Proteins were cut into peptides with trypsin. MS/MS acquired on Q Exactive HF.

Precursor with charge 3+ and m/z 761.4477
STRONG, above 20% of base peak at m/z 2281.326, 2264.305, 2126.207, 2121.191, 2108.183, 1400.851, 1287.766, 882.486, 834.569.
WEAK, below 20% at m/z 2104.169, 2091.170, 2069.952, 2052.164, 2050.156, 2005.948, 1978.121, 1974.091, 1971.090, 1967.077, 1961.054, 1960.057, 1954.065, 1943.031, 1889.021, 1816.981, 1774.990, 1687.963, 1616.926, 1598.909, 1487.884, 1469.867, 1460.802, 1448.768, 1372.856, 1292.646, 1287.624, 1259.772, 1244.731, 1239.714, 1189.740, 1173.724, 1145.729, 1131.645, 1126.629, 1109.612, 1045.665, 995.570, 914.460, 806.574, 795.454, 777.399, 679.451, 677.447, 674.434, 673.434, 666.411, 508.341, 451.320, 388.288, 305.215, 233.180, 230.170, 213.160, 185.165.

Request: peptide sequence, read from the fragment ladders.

Precursor at m/z 761.4477 and 3+, hence neutral mass 2281.321 Da.

y series (read from the C-terminus; start 19.018, water plus a proton):
y1 451.320: +432.302 = K(+304.21)
y2 508.341: +57.021 = G
y4 666.411: +158.070 = tentatively A + S, or G + T, order unknown
y5 795.454: +129.043 = E
y6 882.486: +87.032 = S
y7 995.570: +113.084 = L/I
y8 1109.612: +114.042 = N
y? 1448.768: +339.156 = a gap of unknown composition
Going from the last y ion to the whole peptide (MH+): 833.56 = tentatively K(+304.21) + P, after taking off the terminal +304.21, order unknown

Reading from the N-terminal end, the b series starts at a proton (1.007):
b2 834.569: +833.562 = tentatively K(+304.21) + P, after taking off the terminal +304.21, order unknown
b4 1045.665: +211.096 = tentatively N + P, order unknown
b5 1173.724: +128.059 = Q
b6 1287.766: +114.042 = N
b7 1400.851: +113.085 = L/I
b8 1487.884: +87.033 = S
b9 1616.926: +129.042 = E
b10 1687.963: +71.037 = A
b11 1774.990: +87.027 = S
Step from the last b ion to MH+ less water: 489.33 = tentatively G + K(+304.21), order unknown

What the steps support is [833.562][211.096]QNLSEASGK[+304.2071]; they leave the rest open. Leu and Ile weigh the same, so both are written L.

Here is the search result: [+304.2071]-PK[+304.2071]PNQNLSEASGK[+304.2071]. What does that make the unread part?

833.562 = [+304.2071]-PK[+304.2071] (calculated 833.562)
211.096 = PN (calculated 211.096)
Calculated mass 2281.321 Da; observed 2281.321 Da.

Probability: 99%
Fragment assignments:
305.215	whole tag
451.320	y1
508.341	y2
666.411	y4
795.454	y5
806.574	a2
834.569	b2
882.486	y6
995.570	y7
1045.665	b4
1109.612	y8
1145.729	a5
1173.724	b5
1259.772	a6
1287.766	b6
1372.856	a7
1400.851	b7
1448.768	y11
1469.867	b8-H2O
1487.884	b8
1598.909	b9-H2O
1616.926	b9
1687.963	b10
1774.990	b11